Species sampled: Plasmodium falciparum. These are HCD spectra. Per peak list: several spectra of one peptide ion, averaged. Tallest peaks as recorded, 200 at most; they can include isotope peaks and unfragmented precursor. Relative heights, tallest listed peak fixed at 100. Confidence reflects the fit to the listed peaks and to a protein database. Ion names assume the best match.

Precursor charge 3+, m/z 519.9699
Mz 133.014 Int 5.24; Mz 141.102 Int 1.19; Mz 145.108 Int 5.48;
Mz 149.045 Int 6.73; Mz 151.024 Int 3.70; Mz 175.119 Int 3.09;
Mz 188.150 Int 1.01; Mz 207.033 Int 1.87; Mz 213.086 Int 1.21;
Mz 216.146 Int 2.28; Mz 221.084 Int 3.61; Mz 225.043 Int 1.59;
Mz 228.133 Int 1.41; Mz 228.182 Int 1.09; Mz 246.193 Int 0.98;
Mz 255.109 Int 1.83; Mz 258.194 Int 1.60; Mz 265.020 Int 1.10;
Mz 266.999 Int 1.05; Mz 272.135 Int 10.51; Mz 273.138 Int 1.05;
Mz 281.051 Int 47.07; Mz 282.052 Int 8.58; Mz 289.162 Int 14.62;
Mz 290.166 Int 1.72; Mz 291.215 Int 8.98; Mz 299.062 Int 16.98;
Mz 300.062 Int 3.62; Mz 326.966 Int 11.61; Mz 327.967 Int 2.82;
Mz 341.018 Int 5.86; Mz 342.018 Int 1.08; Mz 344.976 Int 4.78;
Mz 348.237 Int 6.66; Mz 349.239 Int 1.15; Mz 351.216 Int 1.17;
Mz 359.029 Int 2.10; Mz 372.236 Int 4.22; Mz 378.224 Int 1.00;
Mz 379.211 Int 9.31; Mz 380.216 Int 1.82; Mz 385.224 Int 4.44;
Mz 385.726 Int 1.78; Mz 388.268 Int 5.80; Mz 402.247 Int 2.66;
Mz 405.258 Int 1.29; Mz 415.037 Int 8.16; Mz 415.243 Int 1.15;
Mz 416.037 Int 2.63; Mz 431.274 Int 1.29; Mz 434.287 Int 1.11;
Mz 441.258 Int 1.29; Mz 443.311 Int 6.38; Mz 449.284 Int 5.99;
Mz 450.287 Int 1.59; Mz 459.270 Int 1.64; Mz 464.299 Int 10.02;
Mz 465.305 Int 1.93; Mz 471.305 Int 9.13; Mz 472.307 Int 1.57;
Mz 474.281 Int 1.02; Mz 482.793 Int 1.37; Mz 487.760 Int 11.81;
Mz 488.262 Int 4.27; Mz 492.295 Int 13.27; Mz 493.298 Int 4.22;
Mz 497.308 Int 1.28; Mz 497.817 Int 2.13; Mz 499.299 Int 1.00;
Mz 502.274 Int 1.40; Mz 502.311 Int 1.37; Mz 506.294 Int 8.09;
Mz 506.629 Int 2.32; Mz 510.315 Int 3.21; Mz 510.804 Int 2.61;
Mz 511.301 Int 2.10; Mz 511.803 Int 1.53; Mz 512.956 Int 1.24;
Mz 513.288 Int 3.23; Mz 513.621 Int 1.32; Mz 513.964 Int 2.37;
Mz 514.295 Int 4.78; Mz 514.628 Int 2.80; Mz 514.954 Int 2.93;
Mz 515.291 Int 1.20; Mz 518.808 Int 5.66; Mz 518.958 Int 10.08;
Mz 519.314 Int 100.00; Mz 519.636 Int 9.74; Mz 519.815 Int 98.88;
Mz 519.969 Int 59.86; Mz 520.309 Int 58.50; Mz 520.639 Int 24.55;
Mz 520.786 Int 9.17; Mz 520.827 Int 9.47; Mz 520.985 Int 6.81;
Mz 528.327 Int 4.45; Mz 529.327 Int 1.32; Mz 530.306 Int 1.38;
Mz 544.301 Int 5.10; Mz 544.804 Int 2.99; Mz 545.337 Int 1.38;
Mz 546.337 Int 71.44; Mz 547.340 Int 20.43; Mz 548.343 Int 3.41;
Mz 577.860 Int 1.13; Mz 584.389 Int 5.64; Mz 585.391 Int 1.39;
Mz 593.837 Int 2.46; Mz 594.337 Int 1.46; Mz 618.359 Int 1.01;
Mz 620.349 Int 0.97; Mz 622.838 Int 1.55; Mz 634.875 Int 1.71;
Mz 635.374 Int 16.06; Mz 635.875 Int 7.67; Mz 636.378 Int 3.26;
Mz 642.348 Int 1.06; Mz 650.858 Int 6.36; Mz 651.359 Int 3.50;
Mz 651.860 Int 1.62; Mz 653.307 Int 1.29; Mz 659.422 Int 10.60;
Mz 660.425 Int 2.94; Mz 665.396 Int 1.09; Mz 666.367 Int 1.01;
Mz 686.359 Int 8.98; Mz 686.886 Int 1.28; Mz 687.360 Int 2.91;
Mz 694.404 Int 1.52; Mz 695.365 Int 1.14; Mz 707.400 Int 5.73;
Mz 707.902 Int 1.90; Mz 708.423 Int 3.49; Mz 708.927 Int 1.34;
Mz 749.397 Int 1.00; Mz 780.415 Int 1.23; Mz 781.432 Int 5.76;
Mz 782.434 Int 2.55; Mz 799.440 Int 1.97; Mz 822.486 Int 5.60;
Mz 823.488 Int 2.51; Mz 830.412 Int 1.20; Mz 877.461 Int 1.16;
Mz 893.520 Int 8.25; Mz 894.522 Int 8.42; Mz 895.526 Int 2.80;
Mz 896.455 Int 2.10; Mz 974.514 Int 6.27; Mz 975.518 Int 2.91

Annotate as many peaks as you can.
175.119 is y1+ | 289.162 is y2+ | 877.461 is y6+ | 974.514 is y7+ | 487.760 is y7++ | 544.301 is y8++ | 593.837 is y9++ | 650.858 is y10++ | 258.194 is b1+ | 372.236 is b2+ | 471.305 is b3+ | 584.389 is b4+ | 577.860 is b8++ | 635.374 is b9++ | 272.135 is y2-NH3+ | 642.348 is y10-NH3++ | 443.311 is a3+ | 513.964 is precursor-H2O+++ | 514.295 is precursor-NH3+++ | 519.969 is precursor+++ | 474.281 is SNK(itraq4) internal | 502.274 is NK(itraq4)D internal | 686.359 is PSNK(itraq4)D internal | 145.108 is tag ion | 273.138 is y2-NH3+ iso1 | 290.166 is y2+ iso1 | 472.307 is b3+ iso1 | 488.262 is y7++ iso1 | 514.628 is precursor-NH3+++ iso1 | 514.954 is precursor-NH3+++ iso2 | 515.291 is precursor-NH3+++ iso3 | 520.309 is precursor+++ iso1 | 520.639 is precursor+++ iso2 | 544.804 is y8++ iso1 | 585.391 is b4+ iso1 | 594.337 is y9++ iso1 | 635.875 is b9++ iso1 | 636.378 is b9++ iso2 | 651.359 is y10++ iso1 | 651.860 is y10++ iso2 | 687.360 is PSNK(itraq4)D internal iso1 | 975.518 is y7+ iso1

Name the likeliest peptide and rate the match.
(itraq4)-INVLPSNK(itraq4)DNR, 99%